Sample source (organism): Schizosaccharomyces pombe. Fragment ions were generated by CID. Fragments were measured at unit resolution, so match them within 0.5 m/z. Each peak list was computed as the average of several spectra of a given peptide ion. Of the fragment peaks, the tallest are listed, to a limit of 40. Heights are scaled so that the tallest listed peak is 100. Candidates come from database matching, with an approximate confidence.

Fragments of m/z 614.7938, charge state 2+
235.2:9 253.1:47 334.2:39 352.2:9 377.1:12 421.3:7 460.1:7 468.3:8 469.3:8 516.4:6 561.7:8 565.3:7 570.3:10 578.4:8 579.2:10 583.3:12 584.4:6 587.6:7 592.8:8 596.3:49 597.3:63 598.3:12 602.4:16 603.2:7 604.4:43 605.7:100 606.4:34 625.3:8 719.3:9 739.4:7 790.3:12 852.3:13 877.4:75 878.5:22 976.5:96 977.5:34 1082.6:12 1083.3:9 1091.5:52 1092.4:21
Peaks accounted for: 235.2 -> b2-H2O | 253.1 -> b2 | 334.2 -> b3-H2O | 352.2 -> b3 | 377.1 -> y3 | 421.3 -> b4-H2O | 604.4 -> y5 | 605.7 -> p-H2O^2+ | 625.3 -> b6 | 719.3 -> y6 | 739.4 -> b7 | 790.3 -> y7 | 852.3 -> b8 | 877.4 -> y8 | 878.5 -> y8 isotope | 976.5 -> y9 | 977.5 -> y9 isotope | 1082.6 -> b10 | 1091.5 -> y10 | 1092.4 -> y10 isotope
Assignment: HDVSADNITEK (99%)
PTMs: none; Formula: C50H81N15O21; Calculated mass: 1227.5731 Da; Intensity explained: 68%